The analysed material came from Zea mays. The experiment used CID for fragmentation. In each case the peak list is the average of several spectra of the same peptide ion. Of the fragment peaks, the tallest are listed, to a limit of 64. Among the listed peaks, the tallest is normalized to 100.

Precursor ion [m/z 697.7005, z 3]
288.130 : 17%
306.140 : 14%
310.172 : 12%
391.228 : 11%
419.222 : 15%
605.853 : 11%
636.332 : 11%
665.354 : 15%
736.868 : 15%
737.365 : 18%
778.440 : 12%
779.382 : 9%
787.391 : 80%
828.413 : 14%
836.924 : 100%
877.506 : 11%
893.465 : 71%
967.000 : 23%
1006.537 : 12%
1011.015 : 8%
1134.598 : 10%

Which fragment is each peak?
y14²⁺ (836.924), y13²⁺ (787.391), y15²⁺ (893.465), y16²⁺ (967.000), y12²⁺ 13C (737.365), b3-H2O (288.130), y12²⁺ (736.868), b4 (419.222), y5 (665.354), y14-NH3²⁺ (828.413), b3 (306.140), y8 (1006.537), y2 (310.172), y6 (778.440), a4 (391.228), y10²⁺ (636.332), y7 (877.506), y9 (1134.598)

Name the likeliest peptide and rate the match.
- ASFLVTNSHQEVLNLQYK (0.99)

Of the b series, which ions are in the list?
b3 and b4.

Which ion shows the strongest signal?
The signal at m/z 836.924 is annotated y14²⁺: the last 14 residues (VTNSHQEVLNLQYK), charge 2+.